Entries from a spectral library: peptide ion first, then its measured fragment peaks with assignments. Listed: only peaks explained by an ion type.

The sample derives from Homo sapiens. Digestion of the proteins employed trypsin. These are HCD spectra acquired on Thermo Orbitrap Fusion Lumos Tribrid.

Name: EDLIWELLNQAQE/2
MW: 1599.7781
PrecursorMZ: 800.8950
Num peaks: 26
101.071 13 Q immonium
148.060 13 y1
159.091 37 W immonium
200.103 17 internal QA
227.066 39 b2-H2O
228.134 16 internal LN
229.119 13 internal DL
243.109 38 internal NQ
243.134 16 internal EL
245.076 100 b2
258.108 93 y2-H2O
259.092 49 y2-NH3
276.119 18 y2
288.135 15 internal WE-CO
300.171 17 internal IW
314.146 30 internal NQA
316.131 42 internal WE
340.150 26 b3-H2O
342.203 14 internal DLI
347.156 13 y3
358.161 95 b3
429.213 50 internal IWE
471.243 20 b4
639.311 15 b5-H2O
768.352 17 b6-H2O
786.370 19 b6
Est. probability: 99%

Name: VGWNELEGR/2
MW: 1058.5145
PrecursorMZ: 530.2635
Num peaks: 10
86.096 100 L/I immonium
129.102 25 a2
159.091 68 W immonium
175.117 13 y1
232.140 19 y2
361.183 15 y3
474.266 17 y4
603.319 30 y5
700.323 14 y6-NH3
717.349 46 y6
Est. probability: 99%

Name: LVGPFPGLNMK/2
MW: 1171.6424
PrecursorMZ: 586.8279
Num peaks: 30
84.081 3 K-NH3 immonium
86.096 33 L/I immonium
120.081 18 F immonium
127.087 27 internal GP-CO
129.102 7 y1-H2O
130.086 3 y1-NH3
143.118 6 internal GL-CO
147.113 10 y1
155.081 29 internal GP
171.113 8 internal GL
185.165 63 a2
213.160 13 b2
217.133 16 internal PF-CO
245.128 7 internal PF
268.166 4 internal PGL
270.181 6 b3
278.153 3 y2
302.150 8 internal GPF
330.181 8 y6++
375.170 4 y3-NH3
382.209 13 internal PGLN
392.196 12 y3
505.279 4 y4
513.249 10 internal PGLNM
562.301 9 y5
642.332 7 y6-NH3
659.354 100 y6
806.421 11 y7
903.471 2 y8
960.495 13 y9
Est. probability: 99%

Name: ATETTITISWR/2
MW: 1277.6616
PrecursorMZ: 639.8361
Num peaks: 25
102.055 21 E immonium
145.097 25 a2
155.081 31 b2-H2O
159.091 6 W immonium
173.092 19 b2
175.119 17 y1
185.092 14 internal TT-H2O
187.144 10 internal TI-CO
203.102 14 internal TT
213.086 14 internal TE-H2O
215.139 9 internal TI
231.098 12 internal TE
274.119 9 internal SW
284.124 20 b3-H2O
344.171 10 y2-NH3
361.198 6 y2
431.203 12 y3-NH3
448.230 35 y3
486.218 5 b5-H2O
561.315 29 y4
662.361 100 y5
775.447 45 y6
876.489 44 y7
977.541 32 y8
1106.585 11 y9
Est. probability: 99%